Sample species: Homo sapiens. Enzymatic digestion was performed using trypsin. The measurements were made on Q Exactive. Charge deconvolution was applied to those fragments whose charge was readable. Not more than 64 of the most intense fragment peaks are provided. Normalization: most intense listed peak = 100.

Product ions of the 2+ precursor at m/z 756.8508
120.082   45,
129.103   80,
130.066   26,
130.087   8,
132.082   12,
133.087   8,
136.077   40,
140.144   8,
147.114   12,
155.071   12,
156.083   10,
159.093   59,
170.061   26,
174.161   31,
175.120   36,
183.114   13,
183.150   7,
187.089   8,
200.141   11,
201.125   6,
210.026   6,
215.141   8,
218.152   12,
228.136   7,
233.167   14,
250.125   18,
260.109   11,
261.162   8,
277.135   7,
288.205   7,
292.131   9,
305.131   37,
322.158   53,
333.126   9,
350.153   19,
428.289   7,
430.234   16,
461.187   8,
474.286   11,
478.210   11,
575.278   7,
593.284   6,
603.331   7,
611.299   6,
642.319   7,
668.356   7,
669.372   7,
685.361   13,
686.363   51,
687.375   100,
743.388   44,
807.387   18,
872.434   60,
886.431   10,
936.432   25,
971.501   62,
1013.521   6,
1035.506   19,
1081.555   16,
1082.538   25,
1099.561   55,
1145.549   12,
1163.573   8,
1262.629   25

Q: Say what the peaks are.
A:
175.120	y1 +R
288.205	y2 +L
474.286	y3 +W
603.331	y4 +E
807.387	y6 +GM[Oxidation]
936.432	y7 +E
1035.506	y8 +V
1163.573	y9 +Q
350.153	b2 +WY
478.210	b3 +Q
686.363	y5-CH4SO
743.388	y6-CH4SO
872.434	y7-CH4SO
971.501	y8-CH4SO
1099.561	y9-CH4SO
1145.549	y9-H2O
1262.629	y10-CH4SO
461.187	b3-NH3
322.158	a2
136.077	imm. Y
159.093	imm. W

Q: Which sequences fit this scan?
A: WYQVEGM[Oxidation]EWLR
Assignment confidence: firm

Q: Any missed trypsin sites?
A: Zero.